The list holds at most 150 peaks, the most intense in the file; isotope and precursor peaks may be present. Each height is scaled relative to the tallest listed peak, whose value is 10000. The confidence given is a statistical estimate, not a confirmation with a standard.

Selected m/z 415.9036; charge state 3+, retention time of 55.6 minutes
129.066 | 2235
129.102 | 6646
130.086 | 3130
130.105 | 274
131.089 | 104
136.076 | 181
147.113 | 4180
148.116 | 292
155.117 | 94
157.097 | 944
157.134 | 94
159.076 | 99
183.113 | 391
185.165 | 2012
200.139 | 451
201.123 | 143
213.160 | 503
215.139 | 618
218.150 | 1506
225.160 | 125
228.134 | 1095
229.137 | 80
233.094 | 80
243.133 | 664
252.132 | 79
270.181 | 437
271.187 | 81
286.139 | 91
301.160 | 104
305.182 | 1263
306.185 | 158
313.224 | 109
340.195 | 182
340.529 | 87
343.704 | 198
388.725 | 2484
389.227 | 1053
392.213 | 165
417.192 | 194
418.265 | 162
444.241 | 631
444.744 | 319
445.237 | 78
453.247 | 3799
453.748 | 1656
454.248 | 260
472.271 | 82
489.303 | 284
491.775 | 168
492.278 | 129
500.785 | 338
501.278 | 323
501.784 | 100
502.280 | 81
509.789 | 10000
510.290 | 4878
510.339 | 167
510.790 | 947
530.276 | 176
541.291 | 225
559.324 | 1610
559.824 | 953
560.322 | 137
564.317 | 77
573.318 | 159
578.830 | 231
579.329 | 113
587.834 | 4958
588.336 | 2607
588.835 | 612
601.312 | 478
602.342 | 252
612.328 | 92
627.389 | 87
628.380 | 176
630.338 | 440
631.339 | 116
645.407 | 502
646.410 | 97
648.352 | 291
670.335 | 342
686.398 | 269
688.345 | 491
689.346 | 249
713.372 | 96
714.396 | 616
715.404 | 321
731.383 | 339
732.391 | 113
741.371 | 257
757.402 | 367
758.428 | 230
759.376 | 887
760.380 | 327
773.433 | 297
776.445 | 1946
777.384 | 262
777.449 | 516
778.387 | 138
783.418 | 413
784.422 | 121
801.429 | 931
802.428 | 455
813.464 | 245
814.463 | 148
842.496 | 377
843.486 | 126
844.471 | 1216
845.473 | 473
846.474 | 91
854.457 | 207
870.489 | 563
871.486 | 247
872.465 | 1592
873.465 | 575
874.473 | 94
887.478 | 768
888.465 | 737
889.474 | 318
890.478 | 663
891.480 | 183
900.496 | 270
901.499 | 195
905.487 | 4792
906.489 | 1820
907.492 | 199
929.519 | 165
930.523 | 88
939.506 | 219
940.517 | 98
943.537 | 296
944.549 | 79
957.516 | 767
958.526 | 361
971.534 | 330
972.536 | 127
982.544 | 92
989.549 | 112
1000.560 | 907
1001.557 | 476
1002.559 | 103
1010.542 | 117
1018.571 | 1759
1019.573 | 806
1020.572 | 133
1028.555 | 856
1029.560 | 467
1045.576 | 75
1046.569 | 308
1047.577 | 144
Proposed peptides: {"AGVIEMRALSAK": 0.99}
Modified residues: none
Calculated mass: 1244.6911 Da
Mass error: -1.7 ppm
Matched intensity: 80%
Backbone bonds with an ion: 11 of 11
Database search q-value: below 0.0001
Measured neutral mass: 1244.689 Da
Order taken from the database: none
Ion assignments: b(2) (129.07), y(1)-H2O (129.10), y(1)-NH3 (130.09), y(1)-H2O isotope (130.11), y(1)-NH3 isotope (131.09), y(1) (147.11), y(1) isotope (148.12), GV internal (157.10), SA internal (159.08), VI-CO internal (185.17), a(3) (200.14), y(2)-NH3 (201.12), VI internal (213.16), IE-CO internal (215.14), y(2) (218.15), b(3) (228.13), b(3) isotope (229.14), IE internal (243.13), GVI internal (270.18), GVI internal isotope (271.19), y(3) (305.18), y(3) isotope (306.19), y(9)^3+ (340.20), y(9)^3+ isotope (340.53), y(7)^2+ (388.73), y(7)^2+ isotope (389.23), EMR internal (417.19), y(4) (418.27), y(8)-H2O^2+ (444.24), y(8)-H2O^2+ isotope (444.74), y(8)^2+ (453.25), y(8)^2+ isotope (453.75), y(8)^2+ 2nd isotope (454.25), MRAL internal (472.27), y(5) (489.30), y(9)-H2O^2+ (500.79), y(9)-NH3^2+ (501.28), y(9)-NH3^2+ isotope (501.78), y(9)^2+ (509.79), y(9)^2+ isotope (510.29), y(9)^2+ 2nd isotope (510.79), IEMR internal (530.28), b(11)-H2O^2+ (541.29), y(10)^2+ (559.32), y(10)^2+ isotope (559.82), y(10)^2+ 2nd isotope (560.32), y(11)-H2O^2+ (578.83), y(11)-H2O^2+ isotope (579.33), y(11)^2+ (587.83), y(11)^2+ isotope (588.34), y(11)^2+ 2nd isotope (588.84), y(6)-H2O (627.39), y(6)-NH3 (628.38), y(6) (645.41), y(6) isotope (646.41), b(7) (757.40), y(7)-H2O (758.43), y(7) (776.45), y(7) isotope (777.45), y(8)-H2O (887.48), y(8)-NH3 (888.47), y(8)-NH3 isotope (889.47), y(8) (905.49), y(8) isotope (906.49), y(8) 2nd isotope (907.49), y(9)-H2O (1000.56), y(9)-H2O isotope (1001.56), y(9)-H2O 2nd isotope (1002.56), b(10)-H2O (1010.54), y(9) (1018.57), y(9) isotope (1019.57), y(9) 2nd isotope (1020.57), b(10) (1028.56), b(10) isotope (1029.56)

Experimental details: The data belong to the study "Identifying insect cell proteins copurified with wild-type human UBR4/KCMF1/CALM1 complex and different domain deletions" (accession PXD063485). The biological source of the sample is Trichoplusia ni. Proteins were digested with trypsin. Run on Orbitrap Exploris 480, fragmented with HCD.